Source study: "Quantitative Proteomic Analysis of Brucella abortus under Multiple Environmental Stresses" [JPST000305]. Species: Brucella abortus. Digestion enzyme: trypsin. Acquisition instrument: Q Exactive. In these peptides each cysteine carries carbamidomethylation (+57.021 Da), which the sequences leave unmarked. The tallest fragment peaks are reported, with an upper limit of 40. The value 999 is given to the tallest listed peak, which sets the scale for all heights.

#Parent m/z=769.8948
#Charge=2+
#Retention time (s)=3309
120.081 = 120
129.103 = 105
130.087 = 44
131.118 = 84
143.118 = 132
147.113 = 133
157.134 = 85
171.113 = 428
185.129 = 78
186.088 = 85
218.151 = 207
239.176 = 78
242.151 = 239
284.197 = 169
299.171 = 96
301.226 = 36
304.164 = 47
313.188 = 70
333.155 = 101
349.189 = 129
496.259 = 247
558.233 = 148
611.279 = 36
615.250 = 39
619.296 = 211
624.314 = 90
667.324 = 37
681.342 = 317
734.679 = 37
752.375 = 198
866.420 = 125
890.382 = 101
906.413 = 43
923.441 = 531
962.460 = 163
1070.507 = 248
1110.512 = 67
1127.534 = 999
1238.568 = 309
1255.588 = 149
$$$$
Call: VAIQGFGNAGQFMAK (very strong)
Modifications: none | Formula: C69H107N19O19S | Theoretical neutral mass: 1537.7711 Da | Error: +2.5 ppm | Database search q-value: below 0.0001 | From protein: Glutamate dehydrogenase (BruAb1_0222, Q57FF3) | Neutral mass: 1537.775 Da | Stretches of unproven order: V1-A2
Ion assignments: y11 1127.534, y9 923.441, b2 171.113, y6 681.342, y12-NH3 1238.568, y10 1070.507, y4 496.259, internal IQ 242.151, y2 218.151, y7 752.375, b3 284.197, y12 1255.588, y1 147.113, a2 143.118, y3 349.189, y8 866.420, Imm-F 120.081, y1-H2O 129.103, internal QGF 333.155, internal IQG 299.171, y5 624.314, internal AI-CO 157.134, internal QG 186.088, internal AI 185.129, internal AIQ 313.188, y11-NH3 1110.512, y1-NH3 130.087, y9-NH3 906.413